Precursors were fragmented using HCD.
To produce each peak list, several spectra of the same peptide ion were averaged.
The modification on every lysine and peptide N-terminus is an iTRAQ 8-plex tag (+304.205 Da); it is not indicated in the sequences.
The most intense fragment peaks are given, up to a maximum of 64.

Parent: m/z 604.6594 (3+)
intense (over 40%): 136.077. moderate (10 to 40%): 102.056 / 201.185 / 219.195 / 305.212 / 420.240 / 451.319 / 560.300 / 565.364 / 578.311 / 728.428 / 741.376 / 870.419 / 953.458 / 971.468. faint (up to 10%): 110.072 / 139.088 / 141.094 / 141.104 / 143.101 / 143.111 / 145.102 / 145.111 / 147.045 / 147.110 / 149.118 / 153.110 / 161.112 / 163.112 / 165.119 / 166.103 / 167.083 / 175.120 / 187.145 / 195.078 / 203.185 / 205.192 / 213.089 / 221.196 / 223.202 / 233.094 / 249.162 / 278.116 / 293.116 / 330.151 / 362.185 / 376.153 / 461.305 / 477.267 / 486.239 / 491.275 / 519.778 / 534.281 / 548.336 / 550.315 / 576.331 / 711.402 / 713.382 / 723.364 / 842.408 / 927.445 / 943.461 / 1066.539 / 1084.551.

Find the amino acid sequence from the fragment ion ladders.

Since the precursor at m/z 604.6594 has charge 3+, its neutral mass is 1810.956 Da.

y series (read from the C-terminus; start 19.018, water plus a proton):
y1 451.319: +432.301 = K(+304.21)
y2 565.364: +114.045 = N
y3 728.428: +163.064 = Y
Remaining mass between the last y ion and MH+: 1083.54 = a gap that this step does not resolve

b ions read from the N-terminal end; the starting point is a proton (1.007):
b1 420.240: +419.233 = D with the terminal +304.21
b2 477.267: +57.027 = G
b3 578.311: +101.044 = T
b4 741.376: +163.065 = Y
b5 870.419: +129.043 = E
b6 971.468: +101.049 = T
b7 1084.551: +113.083 = L/I
Remainder from the last b ion to MH+ minus water: 709.40 = a gap that this step does not resolve

With a calculated mass of 1810.956 Da, DGTYETIYNK is the matched peptide. The masses do not tell L from I, so that choice is not read from the ladders.

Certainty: firm, 99%
Peak identities:
ion	m/z
imm(Y)	136.077
y1	451.319
y3	728.428
b3	578.311
b6-H2O	953.458
y2	565.364
b5	870.419
b4	741.376
b1	420.240
b3-H2O	560.300
b6	971.468
imm(E)	102.056
whole tag	305.212
b2	477.267
a4	713.382
y2-NH3	548.336
internal YE	293.116
a3	550.315
b4-H2O	723.364
y3-NH3	711.402
b7-H2O	1066.539
b7	1084.551
a6	943.461
internal YN	278.116